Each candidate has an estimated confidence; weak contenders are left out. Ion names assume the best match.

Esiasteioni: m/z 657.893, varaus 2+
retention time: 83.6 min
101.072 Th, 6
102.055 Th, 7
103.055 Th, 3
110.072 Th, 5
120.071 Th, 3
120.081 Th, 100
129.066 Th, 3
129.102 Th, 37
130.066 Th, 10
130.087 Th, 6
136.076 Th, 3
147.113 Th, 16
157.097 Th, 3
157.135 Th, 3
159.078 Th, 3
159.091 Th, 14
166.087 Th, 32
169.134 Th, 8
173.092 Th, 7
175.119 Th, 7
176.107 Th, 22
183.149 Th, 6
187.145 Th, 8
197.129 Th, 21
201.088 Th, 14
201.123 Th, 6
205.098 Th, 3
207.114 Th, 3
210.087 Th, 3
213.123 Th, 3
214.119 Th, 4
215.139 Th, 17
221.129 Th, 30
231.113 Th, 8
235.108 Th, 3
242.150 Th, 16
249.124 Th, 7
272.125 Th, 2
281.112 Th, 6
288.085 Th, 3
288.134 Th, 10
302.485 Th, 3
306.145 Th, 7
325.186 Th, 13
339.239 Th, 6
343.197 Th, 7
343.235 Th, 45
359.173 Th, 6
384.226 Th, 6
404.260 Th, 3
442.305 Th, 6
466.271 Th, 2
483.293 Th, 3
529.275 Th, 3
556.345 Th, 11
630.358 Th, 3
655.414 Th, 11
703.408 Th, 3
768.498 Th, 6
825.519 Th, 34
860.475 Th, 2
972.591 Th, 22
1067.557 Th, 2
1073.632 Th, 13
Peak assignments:
mz,ion
147.113,y1 +K
343.235,y3 +PV
442.305,y4 +V
556.345,y5 +N
655.414,y6 +V
768.498,y7 +L
825.519,y8 +G
972.591,y9 +F
1073.632,y10 +T
129.066,b2 +GA
242.150,b3 +L
343.197,b4 +T
129.102,y1-H2O
130.087,y1-NH3
325.186,b4-H2O
529.275,b6-H2O
101.072,a2
169.134,int(VP-CO)
187.145,int(LT-CO)
197.129,int(VP)
205.098,int(FG)
214.119,int(VN)
215.139,int(LT)
221.129,int(TF-CO)
231.113,int(TF-H2O)
249.124,int(TF)
288.134,int(TFG-H2O)
306.145,int(TFG)
384.226,int(GLVN)
120.081,imm. F
Plausible peptides: {"GALTFGLVNVPVK": "99%"}
PTMs: none
Molecular formula: C62H103N15O16
Theoretical neutral mass: 1313.7707 Da
Residues whose order the peaks leave open: G1-A2, P11-V12

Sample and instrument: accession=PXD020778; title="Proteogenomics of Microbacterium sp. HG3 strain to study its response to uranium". Biological source: Microbacterium sp. Conditions of this sample: strain: HG3. The enzyme used for digestion was trypsin. Acquisition instrument: Q Exactive HF.